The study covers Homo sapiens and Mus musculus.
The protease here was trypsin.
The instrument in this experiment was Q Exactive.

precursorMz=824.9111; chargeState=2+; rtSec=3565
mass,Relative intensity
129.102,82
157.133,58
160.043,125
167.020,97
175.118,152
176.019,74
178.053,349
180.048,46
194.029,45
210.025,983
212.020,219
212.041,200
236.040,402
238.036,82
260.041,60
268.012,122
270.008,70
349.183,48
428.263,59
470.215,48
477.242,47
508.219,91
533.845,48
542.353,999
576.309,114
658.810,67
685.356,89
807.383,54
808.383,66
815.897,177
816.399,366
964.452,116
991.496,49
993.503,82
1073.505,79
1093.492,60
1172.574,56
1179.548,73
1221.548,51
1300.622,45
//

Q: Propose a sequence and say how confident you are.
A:
1) ALSRQEMQEVQSSR | 99%

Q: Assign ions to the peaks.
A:
- a2, 157.133
- y1, 175.118
- y3, 349.183
- b4, 428.263
- y4, 477.242
- y5, 576.309
- b6, 685.356
- prec-H2O++, 815.897
- b7, 816.399
- y8, 964.452
- b9, 1073.505
- y9, 1093.492
- b10, 1172.574
- y10, 1221.548
- b11, 1300.622

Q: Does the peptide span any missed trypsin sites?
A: Missed after R4; count 1.

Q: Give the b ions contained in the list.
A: b4, b6, b7, b9, b10 and b11.

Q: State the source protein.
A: Heterogeneous nuclear ribonucleoproteins A2/B1 (HNRNPA2B1, P22626, Homo sapiens), residues 187 to 200; the same sequence is also encoded elsewhere (other genes: 1).

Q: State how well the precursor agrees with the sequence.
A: The calculated value is m/z 824.9072, and the resulting error is +4.7 ppm.